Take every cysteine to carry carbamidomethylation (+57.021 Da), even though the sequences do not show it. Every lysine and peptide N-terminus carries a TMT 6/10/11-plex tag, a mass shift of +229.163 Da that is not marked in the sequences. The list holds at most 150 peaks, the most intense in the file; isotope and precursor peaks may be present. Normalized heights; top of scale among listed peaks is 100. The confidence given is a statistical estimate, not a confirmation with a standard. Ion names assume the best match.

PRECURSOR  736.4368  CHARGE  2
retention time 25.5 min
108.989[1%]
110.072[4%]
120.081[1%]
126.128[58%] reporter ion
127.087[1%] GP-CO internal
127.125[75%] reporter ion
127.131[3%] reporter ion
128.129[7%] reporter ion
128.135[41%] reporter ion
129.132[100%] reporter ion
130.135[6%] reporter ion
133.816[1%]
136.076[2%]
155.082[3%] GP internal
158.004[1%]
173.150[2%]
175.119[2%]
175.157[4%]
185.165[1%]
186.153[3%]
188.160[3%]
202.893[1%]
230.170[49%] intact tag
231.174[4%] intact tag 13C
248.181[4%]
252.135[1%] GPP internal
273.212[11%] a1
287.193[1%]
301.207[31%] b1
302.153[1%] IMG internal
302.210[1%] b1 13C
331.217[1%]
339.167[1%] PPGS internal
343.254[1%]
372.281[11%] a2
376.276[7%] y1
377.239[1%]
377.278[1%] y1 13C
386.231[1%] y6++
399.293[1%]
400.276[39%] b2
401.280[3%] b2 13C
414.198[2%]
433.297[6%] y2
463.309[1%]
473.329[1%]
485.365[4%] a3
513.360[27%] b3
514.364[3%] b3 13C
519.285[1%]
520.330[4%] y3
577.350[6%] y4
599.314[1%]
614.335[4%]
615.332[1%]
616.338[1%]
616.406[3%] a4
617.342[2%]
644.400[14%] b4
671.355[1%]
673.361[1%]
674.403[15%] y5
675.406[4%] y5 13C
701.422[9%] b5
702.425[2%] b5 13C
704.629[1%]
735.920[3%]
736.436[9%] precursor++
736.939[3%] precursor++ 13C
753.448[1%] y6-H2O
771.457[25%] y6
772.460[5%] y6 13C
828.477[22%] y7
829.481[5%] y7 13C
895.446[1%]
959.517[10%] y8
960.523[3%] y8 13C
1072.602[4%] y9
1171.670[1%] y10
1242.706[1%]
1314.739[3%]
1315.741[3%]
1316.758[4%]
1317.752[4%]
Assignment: AVIMGPPGSGK
Match confidence: 99%
Theoretical neutral mass: 1470.8634 Da | Precursor error: -3.0 ppm | Cleavages seen: 10 of 10 | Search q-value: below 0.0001 | Source protein: Adenylate kinase 4, mitochondrial (ak4, Q6NUY0) | Organism: Danio rerio | Observed mass: 1470.859 Da | Order taken from the database: none

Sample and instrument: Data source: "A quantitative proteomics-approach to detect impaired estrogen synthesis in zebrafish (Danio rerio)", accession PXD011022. Taxon: Danio rerio. Recorded for this sample: material: testis; time: 21 days exposure. The proteins had been digested by trypsin. Instrument for these spectra: Q Exactive.